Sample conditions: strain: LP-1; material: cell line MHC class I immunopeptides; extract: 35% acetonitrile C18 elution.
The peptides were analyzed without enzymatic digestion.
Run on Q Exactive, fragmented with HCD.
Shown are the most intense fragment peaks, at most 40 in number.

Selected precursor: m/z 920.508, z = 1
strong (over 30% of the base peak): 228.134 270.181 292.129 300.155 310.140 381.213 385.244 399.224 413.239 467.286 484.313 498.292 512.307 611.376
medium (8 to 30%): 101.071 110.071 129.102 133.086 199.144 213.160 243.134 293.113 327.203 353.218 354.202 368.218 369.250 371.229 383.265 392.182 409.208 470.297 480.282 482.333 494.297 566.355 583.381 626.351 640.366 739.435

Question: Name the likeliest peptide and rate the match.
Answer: LEGLVVQY (0.99)

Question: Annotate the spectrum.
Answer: {"y2": 310.140, "y3": 409.208, "b2": 243.134, "b3": 300.155, "b4": 413.239, "b5": 512.307, "b6": 611.376, "b7": 739.435, "y2-H2O": 292.129, "b5-H2O": 494.297, "a4": 385.244, "a5": 484.313, "a6": 583.381, "int GLV": 270.181, "int VVQ": 327.203, "int GLVV": 369.250, "int EGLV": 399.224, "imm(Q)": 101.071}